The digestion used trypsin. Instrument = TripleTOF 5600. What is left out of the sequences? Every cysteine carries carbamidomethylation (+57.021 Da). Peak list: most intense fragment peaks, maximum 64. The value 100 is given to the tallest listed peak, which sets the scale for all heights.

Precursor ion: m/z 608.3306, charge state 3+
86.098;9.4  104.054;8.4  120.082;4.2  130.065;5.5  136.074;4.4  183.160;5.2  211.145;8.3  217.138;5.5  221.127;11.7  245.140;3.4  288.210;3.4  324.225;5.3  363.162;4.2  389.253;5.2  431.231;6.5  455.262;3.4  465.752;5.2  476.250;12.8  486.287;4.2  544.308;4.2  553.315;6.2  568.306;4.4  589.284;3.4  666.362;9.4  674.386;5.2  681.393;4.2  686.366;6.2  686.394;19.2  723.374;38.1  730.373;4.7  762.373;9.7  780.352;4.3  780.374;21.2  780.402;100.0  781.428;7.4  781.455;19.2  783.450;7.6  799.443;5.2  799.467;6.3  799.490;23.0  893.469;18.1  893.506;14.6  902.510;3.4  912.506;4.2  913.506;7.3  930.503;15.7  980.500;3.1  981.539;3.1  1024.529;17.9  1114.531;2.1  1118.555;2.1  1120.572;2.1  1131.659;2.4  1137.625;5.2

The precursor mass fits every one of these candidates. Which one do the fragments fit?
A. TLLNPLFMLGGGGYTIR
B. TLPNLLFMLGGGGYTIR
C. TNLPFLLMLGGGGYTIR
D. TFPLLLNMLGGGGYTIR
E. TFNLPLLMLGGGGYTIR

(E)
How many b and y ions does each candidate match? 8 for A, 8 for B, 10 for C, 8 for D and 13 for E.

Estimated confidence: near certain, 99%
Fragment annotation:
ion	m/z
imm L/I	86.10
imm M	104.05
imm F	120.08
imm Y	136.07
int LP	211.15
a2+	221.13
b3+	363.16
y3+	389.25
b4+	476.25
y6+	666.36
y13++	674.39
b6+	686.39
y7+	723.37
y8+	780.40
b7-H2O+	781.46
b7+	799.47
y9+	893.47
b8-H2O+	912.51
b8+	930.50
y10+	1024.53
y11-NH3+	1120.57
y11+	1137.63